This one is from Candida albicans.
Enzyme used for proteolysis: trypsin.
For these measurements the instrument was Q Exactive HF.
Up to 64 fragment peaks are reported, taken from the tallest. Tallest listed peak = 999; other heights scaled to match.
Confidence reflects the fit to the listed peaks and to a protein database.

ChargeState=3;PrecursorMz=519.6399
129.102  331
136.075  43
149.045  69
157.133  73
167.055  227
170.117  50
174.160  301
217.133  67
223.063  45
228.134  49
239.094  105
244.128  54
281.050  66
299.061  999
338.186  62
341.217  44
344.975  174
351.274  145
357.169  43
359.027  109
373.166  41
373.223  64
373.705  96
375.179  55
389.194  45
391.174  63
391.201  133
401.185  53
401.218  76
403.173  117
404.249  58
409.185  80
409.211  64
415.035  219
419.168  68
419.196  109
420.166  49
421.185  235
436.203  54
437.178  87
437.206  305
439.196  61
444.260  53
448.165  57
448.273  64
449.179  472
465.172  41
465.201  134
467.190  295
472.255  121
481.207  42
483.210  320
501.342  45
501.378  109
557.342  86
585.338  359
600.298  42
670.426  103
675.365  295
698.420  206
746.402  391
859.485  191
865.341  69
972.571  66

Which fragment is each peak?
ion	m/z
y7	746.402
b6	585.338
y1-H2O	129.102
y6	675.365
b7	698.420
y8	859.485
b5	472.255
a7	670.426
y7++	373.705
a6	557.342
b4	401.218
a2	217.133
y9	972.571
a4	373.223
y6++	338.186
y3	404.249
a5	444.260
int(GVA)	228.134
int(GVAL)	341.217

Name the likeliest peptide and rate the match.
PFGVALLIAGVDKEK
Estimated confidence: 99%
Close rivals: none

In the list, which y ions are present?
y3, y6, y7, y8 and y9.

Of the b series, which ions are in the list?
b4, b5, b6 and b7.

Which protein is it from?
Proteasome subunit alpha type (PUP2, Q59PZ1), residues 137 to 151.

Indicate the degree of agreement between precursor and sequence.
Compared with the calculated m/z (519.6397), the error amounts to +0.3 ppm.